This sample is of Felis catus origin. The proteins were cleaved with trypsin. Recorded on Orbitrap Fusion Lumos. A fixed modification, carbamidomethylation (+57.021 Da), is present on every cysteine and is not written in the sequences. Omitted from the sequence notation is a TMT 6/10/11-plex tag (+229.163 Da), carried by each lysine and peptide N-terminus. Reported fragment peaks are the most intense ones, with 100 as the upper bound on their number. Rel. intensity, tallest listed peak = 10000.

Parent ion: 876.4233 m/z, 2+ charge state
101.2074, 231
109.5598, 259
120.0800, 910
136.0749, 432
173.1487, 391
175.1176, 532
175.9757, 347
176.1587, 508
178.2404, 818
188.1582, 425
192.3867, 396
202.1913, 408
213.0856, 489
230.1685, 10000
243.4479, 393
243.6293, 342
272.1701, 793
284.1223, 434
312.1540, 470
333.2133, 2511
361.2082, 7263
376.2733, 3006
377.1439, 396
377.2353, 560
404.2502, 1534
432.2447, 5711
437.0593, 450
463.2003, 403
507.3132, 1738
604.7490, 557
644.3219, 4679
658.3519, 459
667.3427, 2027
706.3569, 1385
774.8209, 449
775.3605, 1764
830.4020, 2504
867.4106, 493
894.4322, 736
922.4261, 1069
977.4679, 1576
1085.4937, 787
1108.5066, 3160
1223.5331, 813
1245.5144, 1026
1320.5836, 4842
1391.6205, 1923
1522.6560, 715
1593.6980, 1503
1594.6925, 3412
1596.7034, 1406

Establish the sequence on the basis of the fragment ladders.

From precursor m/z 876.4233 and charge 2+, the neutral mass comes to 1750.832 Da.

y ions, from the C-terminus, starting at water plus a proton (19.018):
y1 376.2733: +357.2555 = K(+229.16)
y2 507.3132: +131.0399 = M
y3 667.3427: +160.0295 = C(+57.02)
y4 830.4020: +163.0593 = Y
y5 977.4679: +147.0659 = F
y6 1108.5066: +131.0387 = M
y7 1223.5331: +115.0265 = D
y8 1320.5836: +97.0505 = P
y9 1391.6205: +71.0369 = A
From the last y ion to the intact peptide (MH+): 360.22 = M with the terminal +229.16

b series, N-terminal residue first, counted from a proton (1.007):
b1 361.2082: +360.2009 = M with the terminal +229.16
b2 432.2447: +71.0365 = A
b4 644.3219: +212.0772 = perhaps D + P (order unknown)
b5 775.3605: +131.0386 = M
b6 922.4261: +147.0656 = F
b7 1085.4937: +163.0676 = Y
b8 1245.5144: +160.0207 = C(+57.02)
Taking water and the last b ion from MH+ leaves 488.31 = perhaps K(+229.16) + M (order unknown)

The matched peptide is MAPDMFYCMK, calculated mass 1750.832 Da.

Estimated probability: 99%
Annotation:
mz,ion
230.1685,whole tag
361.2082,b1
432.2447,b2
1320.5836,y8
644.3219,b4
1108.5066,y6
376.2733,y1
333.2133,a1
830.4020,y4
667.3427,y3
1391.6205,y9
775.3605,b5
507.3132,y2
977.4679,y5
404.2502,a2
922.4261,b6
1245.5144,b8
120.0800,immonium F
1223.5331,y7
1085.4937,b7
894.4322,a6
867.4106,precursor-H2O 2+
213.0856,internal-PD
284.1223,internal-APD
136.0749,immonium Y